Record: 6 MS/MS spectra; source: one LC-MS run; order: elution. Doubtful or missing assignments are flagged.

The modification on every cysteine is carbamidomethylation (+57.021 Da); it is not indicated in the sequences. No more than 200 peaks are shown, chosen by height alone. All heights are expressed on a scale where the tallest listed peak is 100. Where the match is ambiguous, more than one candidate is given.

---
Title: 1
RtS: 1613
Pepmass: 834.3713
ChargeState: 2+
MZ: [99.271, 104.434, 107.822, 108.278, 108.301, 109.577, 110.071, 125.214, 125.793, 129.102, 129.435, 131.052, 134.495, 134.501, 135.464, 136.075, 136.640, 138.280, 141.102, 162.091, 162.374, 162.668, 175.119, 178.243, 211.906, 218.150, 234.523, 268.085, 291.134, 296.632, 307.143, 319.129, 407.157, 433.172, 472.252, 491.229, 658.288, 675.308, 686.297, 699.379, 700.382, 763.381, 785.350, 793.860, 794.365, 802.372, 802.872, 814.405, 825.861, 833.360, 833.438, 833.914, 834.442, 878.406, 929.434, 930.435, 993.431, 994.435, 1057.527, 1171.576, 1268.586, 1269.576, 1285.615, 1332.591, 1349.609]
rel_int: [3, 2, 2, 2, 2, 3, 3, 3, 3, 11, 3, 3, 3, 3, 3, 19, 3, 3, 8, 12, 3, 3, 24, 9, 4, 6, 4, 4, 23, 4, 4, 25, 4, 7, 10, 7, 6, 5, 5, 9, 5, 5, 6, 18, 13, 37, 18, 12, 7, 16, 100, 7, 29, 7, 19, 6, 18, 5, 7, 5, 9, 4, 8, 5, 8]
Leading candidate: [Delta:H(2)C(2)]-YENNKDDNIM[Oxidation]VDR - strong
Marked peaks: [(136.075, "imm. Y"), (162.091, "a1"), (175.119, "y1"), (291.134, "a2"), (319.129, "b2"), (433.172, "b3"), (472.252, "y4-CH4SO"), (658.288, "b5-NH3"), (675.308, "b5"), (699.379, "y6-CH4SO"), (700.382, "y6-CH4SO isotope"), (763.381, "y6"), (802.372, "precursor-CH4SO 2+"), (802.872, "precursor-CH4SO 2+ isotope"), (814.405, "y7-CH4SO"), (825.861, "precursor-NH3 2+"), (878.406, "y7"), (929.434, "y8-CH4SO"), (930.435, "y8-CH4SO isotope"), (993.431, "y8"), (994.435, "y8 isotope"), (1057.527, "y9-CH4SO"), (1171.576, "y10-CH4SO"), (1285.615, "y11-CH4SO"), (1332.591, "y11-NH3"), (1349.609, "y11")]

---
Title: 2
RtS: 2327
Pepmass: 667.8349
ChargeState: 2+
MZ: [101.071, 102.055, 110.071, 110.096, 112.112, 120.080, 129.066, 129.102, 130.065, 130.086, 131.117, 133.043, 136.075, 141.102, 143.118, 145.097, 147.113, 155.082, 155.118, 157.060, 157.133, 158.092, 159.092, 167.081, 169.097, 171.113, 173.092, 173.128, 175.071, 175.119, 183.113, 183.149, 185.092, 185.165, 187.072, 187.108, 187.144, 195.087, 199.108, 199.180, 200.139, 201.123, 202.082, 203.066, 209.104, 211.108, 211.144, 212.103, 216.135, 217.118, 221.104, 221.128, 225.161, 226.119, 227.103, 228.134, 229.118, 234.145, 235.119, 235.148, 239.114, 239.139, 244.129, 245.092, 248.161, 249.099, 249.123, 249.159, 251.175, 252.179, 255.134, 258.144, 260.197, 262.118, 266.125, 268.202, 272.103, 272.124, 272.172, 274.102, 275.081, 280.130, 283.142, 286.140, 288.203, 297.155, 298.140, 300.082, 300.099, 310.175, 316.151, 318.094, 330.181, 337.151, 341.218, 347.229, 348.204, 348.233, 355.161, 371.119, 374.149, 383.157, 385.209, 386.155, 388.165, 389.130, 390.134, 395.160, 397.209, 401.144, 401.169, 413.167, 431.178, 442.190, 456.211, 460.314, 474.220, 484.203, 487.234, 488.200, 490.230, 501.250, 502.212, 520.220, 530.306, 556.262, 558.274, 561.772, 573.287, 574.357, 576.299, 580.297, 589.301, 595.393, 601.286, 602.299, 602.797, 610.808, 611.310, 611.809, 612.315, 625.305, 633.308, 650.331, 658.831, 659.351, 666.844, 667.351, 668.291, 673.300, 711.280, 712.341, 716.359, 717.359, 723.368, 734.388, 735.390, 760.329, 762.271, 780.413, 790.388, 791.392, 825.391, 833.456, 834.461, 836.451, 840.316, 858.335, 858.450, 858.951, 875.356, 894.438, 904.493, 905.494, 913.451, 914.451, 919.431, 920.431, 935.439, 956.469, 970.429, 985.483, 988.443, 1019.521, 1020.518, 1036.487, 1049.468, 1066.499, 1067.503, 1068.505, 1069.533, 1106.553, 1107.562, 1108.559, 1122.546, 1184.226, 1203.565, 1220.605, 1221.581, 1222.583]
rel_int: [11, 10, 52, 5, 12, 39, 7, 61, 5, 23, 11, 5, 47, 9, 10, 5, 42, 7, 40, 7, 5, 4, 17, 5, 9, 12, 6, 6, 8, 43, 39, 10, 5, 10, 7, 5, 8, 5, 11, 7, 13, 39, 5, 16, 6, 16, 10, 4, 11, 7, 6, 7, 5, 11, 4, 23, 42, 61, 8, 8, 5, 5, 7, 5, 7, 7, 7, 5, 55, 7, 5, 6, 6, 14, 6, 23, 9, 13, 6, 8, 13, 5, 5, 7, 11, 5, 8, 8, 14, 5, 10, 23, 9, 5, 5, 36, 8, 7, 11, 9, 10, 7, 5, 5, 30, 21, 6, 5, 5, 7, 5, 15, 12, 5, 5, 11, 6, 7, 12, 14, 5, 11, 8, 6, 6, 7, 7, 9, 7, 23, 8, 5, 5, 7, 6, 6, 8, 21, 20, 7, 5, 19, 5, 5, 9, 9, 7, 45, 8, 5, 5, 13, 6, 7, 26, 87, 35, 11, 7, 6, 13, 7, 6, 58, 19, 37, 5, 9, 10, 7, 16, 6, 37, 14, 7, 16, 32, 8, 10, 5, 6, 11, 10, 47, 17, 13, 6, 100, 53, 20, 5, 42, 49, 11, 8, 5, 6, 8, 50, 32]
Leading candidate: LN[Deamidated]SDAVCNIISK - very strong
Marked peaks: [(129.102, "y1-H2O"), (130.086, "y1-NH3"), (133.043, "imm. C(cam)"), (147.113, "y1"), (201.123, "a2"), (211.108, "b2-H2O"), (216.135, "y2-H2O"), (217.118, "y2-NH3"), (229.118, "b2"), (234.145, "y2"), (235.148, "y2 isotope"), (274.102, "int SDA"), (286.140, "int DAV"), (298.140, "b3-H2O"), (300.082, "int N[Deamidated]SD-H2O"), (316.151, "b3"), (318.094, "int N[Deamidated]SD"), (341.218, "int NII"), (347.229, "y3"), (348.233, "y3 isotope"), (374.149, "int VCN"), (388.165, "int CNI"), (389.130, "int N[Deamidated]SDA"), (390.134, "int N[Deamidated]SDA isotope"), (413.167, "b4-H2O"), (431.178, "b4"), (460.314, "y4"), (474.220, "a5"), (484.203, "b5-H2O"), (487.234, "int VCNI"), (501.250, "int CNII"), (502.212, "b5"), (573.287, "a6"), (574.357, "y5"), (601.286, "b6"), (658.831, "precursor-H2O 2+"), (717.359, "y6-NH3"), (734.388, "y6"), (735.390, "y6 isotope"), (833.456, "y7"), (834.461, "y7 isotope"), (858.335, "b8-NH3"), (875.356, "b8"), (904.493, "y8"), (905.494, "y8 isotope"), (970.429, "b9-H2O"), (988.443, "b9"), (1019.521, "y9"), (1020.518, "y9 isotope"), (1106.553, "y10"), (1107.562, "y10 isotope"), (1108.559, "y10 2nd isotope"), (1203.565, "y11-H2O"), (1221.581, "y11"), (1222.583, "y11 isotope")]

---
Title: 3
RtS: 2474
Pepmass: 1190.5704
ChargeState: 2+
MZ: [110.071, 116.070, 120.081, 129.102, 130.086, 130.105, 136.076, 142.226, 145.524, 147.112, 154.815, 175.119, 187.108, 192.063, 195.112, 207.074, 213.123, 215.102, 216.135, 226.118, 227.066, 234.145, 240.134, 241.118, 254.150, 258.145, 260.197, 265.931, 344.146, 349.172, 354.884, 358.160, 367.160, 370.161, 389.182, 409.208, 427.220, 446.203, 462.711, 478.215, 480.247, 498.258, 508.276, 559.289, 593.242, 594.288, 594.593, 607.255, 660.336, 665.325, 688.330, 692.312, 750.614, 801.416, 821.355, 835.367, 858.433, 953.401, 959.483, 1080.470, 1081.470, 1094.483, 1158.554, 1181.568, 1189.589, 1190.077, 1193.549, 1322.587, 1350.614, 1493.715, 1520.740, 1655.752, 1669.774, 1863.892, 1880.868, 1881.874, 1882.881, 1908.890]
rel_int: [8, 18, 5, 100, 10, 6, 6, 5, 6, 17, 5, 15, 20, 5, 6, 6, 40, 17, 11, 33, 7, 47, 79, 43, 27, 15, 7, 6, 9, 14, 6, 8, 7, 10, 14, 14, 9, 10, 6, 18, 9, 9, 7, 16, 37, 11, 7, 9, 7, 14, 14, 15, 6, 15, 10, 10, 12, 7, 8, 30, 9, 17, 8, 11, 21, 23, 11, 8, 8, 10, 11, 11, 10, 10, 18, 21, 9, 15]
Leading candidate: DVEKPQYGLE[Methyl]LGTTE[Methyl]VDEDSK - weak; or DVE[Methyl]K[Methyl]PQYGLELGTTEVDEDSK - weak; or DVE[Methyl]KPQYGLE[Methyl]LGTTEVDEDSK - very weak
Marked peaks (best match): [(129.102, "y1-H2O"), (130.086, "y1-NH3"), (130.105, "y1-H2O isotope"), (136.076, "imm. Y"), (147.112, "y1"), (187.108, "a2"), (215.102, "b2"), (216.135, "y2-H2O"), (234.145, "y2"), (344.146, "b3"), (349.172, "y3"), (358.160, "int E[Methyl]VD"), (389.182, "int PQY"), (446.203, "int PQYG"), (478.215, "y4"), (559.289, "int PQYGL"), (593.242, "y5"), (692.312, "y6"), (835.367, "y7"), (1094.483, "y10"), (1181.568, "precursor-H2O 2+"), (1350.614, "y12"), (1520.740, "y14"), (1908.890, "y17")]

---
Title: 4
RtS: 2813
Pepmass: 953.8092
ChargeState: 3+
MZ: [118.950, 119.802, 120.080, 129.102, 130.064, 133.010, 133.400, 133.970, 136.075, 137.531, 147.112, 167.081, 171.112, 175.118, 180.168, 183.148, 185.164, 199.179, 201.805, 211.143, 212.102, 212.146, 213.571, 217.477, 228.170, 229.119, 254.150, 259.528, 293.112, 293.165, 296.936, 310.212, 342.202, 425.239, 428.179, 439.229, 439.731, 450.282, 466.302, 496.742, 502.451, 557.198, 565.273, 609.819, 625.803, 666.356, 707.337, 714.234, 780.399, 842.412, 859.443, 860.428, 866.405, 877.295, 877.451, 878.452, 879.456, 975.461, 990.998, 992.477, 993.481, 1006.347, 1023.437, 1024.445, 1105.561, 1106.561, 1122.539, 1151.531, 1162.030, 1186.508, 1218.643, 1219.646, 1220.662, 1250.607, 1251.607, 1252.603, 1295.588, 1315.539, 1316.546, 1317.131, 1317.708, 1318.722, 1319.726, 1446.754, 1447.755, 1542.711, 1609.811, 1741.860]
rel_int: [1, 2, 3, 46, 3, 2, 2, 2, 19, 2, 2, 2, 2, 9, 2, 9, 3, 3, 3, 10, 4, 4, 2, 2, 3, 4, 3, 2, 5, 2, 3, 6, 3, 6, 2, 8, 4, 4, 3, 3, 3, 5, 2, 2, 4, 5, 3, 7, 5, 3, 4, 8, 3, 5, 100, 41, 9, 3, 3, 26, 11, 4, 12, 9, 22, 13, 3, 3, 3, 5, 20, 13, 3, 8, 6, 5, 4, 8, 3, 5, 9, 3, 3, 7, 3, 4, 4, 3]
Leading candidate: VKPLVDEN[Ammonia-loss]GWEYEVLLDPNSEFKR - moderate
Marked peaks: [(120.080, "imm. F"), (136.075, "imm. Y"), (175.118, "y1"), (211.143, "b2-NH3"), (212.102, "int PN"), (212.146, "b2-NH3 isotope"), (228.170, "b2"), (229.119, "int EV"), (293.112, "int EY"), (310.212, "int PLV"), (342.202, "int EVL"), (425.239, "int PLVD"), (428.179, "int PNSE"), (439.229, "y7 2+"), (439.731, "y7 2+ isotope"), (450.282, "y3"), (496.742, "y8 2+"), (625.803, "b11 2+"), (666.356, "y5"), (707.337, "b12 2+"), (780.399, "y6"), (859.443, "y7-H2O"), (860.428, "y7-NH3"), (877.451, "y7"), (878.452, "y7 isotope"), (879.456, "y7 2nd isotope"), (992.477, "y8"), (993.481, "y8 isotope"), (1105.561, "y9"), (1106.561, "y9 isotope"), (1162.030, "y19 2+"), (1218.643, "y10"), (1219.646, "y10 isotope"), (1250.607, "b11"), (1251.607, "b11 isotope"), (1252.603, "b11 2nd isotope"), (1317.708, "y11"), (1318.722, "y11 isotope"), (1319.726, "y11 2nd isotope"), (1446.754, "y12"), (1447.755, "y12 isotope"), (1542.711, "b13"), (1609.811, "y13")]

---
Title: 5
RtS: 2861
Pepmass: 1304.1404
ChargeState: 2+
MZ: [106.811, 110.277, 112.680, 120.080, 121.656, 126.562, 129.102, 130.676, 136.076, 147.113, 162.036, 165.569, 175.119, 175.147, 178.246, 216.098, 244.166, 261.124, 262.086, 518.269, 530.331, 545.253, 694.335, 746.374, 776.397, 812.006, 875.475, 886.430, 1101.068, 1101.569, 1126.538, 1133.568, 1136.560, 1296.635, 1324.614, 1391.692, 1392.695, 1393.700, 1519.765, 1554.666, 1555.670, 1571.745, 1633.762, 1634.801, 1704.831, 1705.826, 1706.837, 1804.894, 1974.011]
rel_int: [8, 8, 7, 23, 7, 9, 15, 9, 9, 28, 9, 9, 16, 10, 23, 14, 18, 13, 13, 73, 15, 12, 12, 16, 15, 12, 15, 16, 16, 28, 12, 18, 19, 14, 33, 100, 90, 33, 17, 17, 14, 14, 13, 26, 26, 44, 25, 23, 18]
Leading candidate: FNGQSVGIVAN[Deamidated]QPSAYAGVLDANASR - weak; or FN[Deamidated]GQSVGIVANQPSAYAGVLDANASR - very weak
Marked peaks (best match): [(120.080, "imm. F"), (136.076, "imm. Y"), (175.119, "y1"), (216.098, "int QS"), (518.269, "y5"), (746.374, "y7"), (1136.560, "y11"), (1296.635, "b13-NH3"), (1391.692, "y14"), (1392.695, "y14 isotope"), (1393.700, "y14 2nd isotope"), (1519.765, "y15"), (1634.801, "b16"), (1705.826, "b17"), (1706.837, "b17 isotope"), (1804.894, "y18")]

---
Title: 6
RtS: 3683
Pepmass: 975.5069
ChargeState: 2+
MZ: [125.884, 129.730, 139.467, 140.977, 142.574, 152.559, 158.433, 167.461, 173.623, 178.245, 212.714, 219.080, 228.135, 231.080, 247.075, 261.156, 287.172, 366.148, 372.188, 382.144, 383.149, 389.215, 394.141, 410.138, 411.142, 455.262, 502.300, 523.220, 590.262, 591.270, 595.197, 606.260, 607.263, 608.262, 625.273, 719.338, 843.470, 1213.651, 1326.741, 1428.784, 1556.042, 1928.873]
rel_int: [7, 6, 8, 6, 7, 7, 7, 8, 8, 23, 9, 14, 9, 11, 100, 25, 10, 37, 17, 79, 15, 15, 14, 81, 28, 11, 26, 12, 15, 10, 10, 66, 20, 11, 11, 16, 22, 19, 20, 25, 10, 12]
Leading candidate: [Acetyl]-M[Oxidation]GYLTIEQINNILQNK - strong
Marked peaks: [(219.080, "a2"), (228.135, "int IN"), (247.075, "b2"), (261.156, "y2"), (372.188, "y3-NH3"), (382.144, "a3"), (383.149, "a3 isotope"), (389.215, "y3"), (410.138, "b3"), (411.142, "b3 isotope"), (455.262, "int INNI"), (502.300, "y4"), (523.220, "b4"), (606.260, "b5-H2O"), (607.263, "b5-H2O isotope"), (608.262, "b5-H2O 2nd isotope"), (719.338, "b6-H2O"), (843.470, "y7"), (1213.651, "y10"), (1326.741, "y11")]

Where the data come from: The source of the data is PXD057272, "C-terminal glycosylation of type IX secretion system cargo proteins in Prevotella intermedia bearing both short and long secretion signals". The sample was prepared from Prevotella intermedia ATCC 25611 = DSM 20706. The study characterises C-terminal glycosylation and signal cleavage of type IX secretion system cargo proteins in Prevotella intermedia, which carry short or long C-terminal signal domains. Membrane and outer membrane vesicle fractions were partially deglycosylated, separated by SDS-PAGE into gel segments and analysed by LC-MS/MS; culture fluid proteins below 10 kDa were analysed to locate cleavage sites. Conditions of this sample: strain: ATCC 25611; medium: brain-heart infusion and tryptic soy broth with hemin, vitamin K and cysteine; time: 24 h growth. Cleavage enzyme: trypsin. Measurements were performed with Orbitrap Fusion Lumos as the instrument.